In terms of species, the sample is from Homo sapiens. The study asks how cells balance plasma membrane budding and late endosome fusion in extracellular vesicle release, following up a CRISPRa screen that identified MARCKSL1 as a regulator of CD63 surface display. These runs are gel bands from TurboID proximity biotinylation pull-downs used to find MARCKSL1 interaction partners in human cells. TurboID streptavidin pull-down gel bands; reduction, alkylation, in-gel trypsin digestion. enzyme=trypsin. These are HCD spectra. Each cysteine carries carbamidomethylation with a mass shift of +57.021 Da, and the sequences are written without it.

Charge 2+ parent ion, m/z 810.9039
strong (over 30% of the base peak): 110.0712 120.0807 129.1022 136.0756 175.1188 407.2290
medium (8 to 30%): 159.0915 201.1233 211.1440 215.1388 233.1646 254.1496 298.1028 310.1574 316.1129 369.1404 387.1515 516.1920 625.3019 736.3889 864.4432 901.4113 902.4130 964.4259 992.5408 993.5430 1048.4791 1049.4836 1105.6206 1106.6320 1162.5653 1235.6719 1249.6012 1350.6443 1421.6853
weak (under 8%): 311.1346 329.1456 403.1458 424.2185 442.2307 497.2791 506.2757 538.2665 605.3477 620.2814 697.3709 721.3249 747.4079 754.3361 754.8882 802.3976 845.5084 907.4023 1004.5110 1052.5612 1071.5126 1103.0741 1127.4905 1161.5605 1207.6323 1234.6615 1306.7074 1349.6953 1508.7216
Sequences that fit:
1. (ac)-ADSAELKQMVMSLR - 0.99
PTMs: acetylation on the N-terminus | Chemical formula: C67H117N19O23S2 | Calculated mass: 1619.8011 Da | Precursor mass error: -4.9 ppm | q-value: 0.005
Matched peaks: 175.1188 y1, 298.1028 b3-H2O, 316.1129 b3, 369.1404 b4-H2O, 387.1515 b4, 424.2185 y7-NH3(2+), 506.2757 y4, 516.1920 b5, 605.3477 y5, 736.3889 y6, 802.3976 p-NH3(2+), 864.4432 y7, 992.5408 y8, 993.5430 y8+i, 1105.6206 y9, 1234.6615 y10